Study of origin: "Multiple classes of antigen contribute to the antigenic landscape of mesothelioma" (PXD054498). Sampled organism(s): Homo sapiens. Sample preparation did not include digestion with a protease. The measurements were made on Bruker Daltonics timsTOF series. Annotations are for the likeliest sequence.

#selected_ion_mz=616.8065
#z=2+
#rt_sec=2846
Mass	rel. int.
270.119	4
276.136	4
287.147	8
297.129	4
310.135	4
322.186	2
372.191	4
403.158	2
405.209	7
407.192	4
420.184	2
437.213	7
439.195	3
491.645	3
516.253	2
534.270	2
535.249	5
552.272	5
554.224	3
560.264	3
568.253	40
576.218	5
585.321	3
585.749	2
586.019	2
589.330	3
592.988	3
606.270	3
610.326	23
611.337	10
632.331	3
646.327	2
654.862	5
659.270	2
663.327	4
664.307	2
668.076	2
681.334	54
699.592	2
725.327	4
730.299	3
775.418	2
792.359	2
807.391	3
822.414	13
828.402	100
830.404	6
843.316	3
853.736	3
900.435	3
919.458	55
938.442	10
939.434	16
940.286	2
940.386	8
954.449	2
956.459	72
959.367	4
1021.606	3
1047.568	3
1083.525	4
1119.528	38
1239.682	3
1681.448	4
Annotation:
322.186 y2 +RF
437.213 y3 +D
568.253 y4 +M
681.334 y5 +I
828.402 y6 +F
956.459 y7 +Q
1119.528 y8 +Y
560.264 y8++
405.209 b3 +IYQ
552.272 b4 +F
534.270 b8++
420.184 y3-NH3
663.327 y5-H2O
664.307 y5-NH3
938.442 y7-H2O
939.434 y7-NH3
535.249 b4-NH3
276.136 int(QF)
439.195 int(YQF)
516.253 int(IMDR)
Peptide matches:
* IYQFIMDRF: 0.99
Formula: C59H85N13O14S
Precursor error: -6.1 ppm
Share of listed intensity explained: 62%
Backbone bonds with an ion: 8 of 8
Order not fixed by the main ion series: none